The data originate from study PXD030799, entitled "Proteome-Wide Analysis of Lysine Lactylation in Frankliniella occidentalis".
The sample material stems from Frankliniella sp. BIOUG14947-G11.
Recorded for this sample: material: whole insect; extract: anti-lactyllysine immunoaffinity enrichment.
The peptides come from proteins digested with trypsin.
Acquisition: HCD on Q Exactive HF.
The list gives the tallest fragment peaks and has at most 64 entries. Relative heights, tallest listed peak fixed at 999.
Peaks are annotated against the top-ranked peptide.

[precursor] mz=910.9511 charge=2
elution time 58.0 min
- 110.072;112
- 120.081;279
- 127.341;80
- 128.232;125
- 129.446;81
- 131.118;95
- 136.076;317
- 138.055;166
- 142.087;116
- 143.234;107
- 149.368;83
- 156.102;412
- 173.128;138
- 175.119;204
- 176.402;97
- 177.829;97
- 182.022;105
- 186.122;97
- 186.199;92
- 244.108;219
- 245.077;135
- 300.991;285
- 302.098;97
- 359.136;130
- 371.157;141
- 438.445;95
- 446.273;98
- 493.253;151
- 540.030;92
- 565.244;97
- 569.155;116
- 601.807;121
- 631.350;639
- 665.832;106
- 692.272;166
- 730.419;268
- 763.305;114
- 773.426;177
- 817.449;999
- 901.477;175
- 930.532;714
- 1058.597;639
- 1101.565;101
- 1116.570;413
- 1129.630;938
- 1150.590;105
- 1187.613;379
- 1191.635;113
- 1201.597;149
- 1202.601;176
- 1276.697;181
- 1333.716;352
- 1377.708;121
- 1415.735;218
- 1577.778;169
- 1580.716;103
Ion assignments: [(175.119, "y1 +R"), (446.273, "y3 +K[+72.0211]A"), (631.350, "y5 +GQ"), (730.419, "y6 +V"), (817.449, "y7 +S"), (930.532, "y8 +L"), (1058.597, "y9 +Q"), (1129.630, "y10 +A"), (1276.697, "y11 +F"), (1333.716, "y12 +G"), (1577.778, "y14 +DE"), (244.108, "b2 +GW"), (359.136, "b3 +D"), (692.272, "b6 +EGF"), (763.305, "b7 +A"), (245.077, "DE internal"), (302.098, "DEG internal"), (120.081, "immonium F")]
Rank 1: GWDEGFAQLSVGQK[+72.0211]AR (prob. 0.90)
Mods: lactylation on K14 | Formula: C80H121N23O26 | Calculated mass: 1819.8853 Da | Error: +1.3 ppm | Share of listed intensity explained: 52% | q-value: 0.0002 | Observed mass: 1819.888 Da | Order taken from the database: G1-W2, G12-Q13, K14-A15